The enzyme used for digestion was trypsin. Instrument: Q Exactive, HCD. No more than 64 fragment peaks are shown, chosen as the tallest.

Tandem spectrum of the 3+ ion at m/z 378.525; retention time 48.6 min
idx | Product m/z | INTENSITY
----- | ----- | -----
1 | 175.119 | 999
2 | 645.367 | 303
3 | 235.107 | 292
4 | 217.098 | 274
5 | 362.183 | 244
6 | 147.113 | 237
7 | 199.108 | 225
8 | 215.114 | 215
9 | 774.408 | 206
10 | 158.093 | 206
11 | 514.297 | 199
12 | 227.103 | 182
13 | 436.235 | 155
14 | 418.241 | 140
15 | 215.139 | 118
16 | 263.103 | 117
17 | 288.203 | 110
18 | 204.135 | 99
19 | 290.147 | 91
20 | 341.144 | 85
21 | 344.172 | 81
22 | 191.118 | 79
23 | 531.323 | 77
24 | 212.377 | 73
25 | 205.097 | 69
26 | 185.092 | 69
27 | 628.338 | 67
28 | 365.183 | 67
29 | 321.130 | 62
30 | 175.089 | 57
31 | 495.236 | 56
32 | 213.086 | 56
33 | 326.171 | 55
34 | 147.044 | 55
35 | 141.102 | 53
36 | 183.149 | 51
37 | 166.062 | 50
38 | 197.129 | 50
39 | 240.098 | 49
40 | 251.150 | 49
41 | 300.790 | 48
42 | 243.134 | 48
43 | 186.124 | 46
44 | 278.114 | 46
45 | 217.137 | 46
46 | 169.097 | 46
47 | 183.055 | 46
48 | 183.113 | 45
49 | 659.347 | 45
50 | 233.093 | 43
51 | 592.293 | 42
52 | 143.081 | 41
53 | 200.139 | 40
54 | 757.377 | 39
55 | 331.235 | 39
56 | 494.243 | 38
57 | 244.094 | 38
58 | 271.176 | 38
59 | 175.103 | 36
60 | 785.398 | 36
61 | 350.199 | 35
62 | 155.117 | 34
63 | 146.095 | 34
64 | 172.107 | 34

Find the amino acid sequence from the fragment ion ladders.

From precursor m/z 378.525 and charge 3+, the neutral mass comes to 1132.553 Da.

Take water plus a proton (19.018) as the start and read the y series from the C-terminus:
y1 175.119: +156.101 = R
y2 290.147: +115.028 = D
y3 418.241: +128.094 = K
y4 531.323: +113.082 = L/I
y5 645.367: +114.044 = N
y6 774.408: +129.041 = E
Difference between MH+ and the last y ion: 359.15 = an unassigned stretch

That gives [gap 359.15]ENLKDR; these steps do not settle the rest. Any L could be I.

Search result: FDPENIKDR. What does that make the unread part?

359.15 Da is FDP, whose residues add up to 359.148.
Peptide mass: 1132.551 Da (calculated).

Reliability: very high, 99%
Ion assignments: {"y1": 175.119, "y5": 645.367, "a2": 235.107, "internal-PE-CO": 199.108, "y6": 774.408, "y1-NH3": 158.093, "y4-NH3": 514.297, "internal-PE": 227.103, "y7^2": 436.235, "y3": 418.241, "b2": 263.103, "y2": 290.147, "internal-PEN": 341.144, "y4": 531.323, "internal-DP-CO": 185.092, "y5-NH3": 628.338, "internal-DP": 213.086, "y6-NH3": 757.377, "internal-EN": 244.094}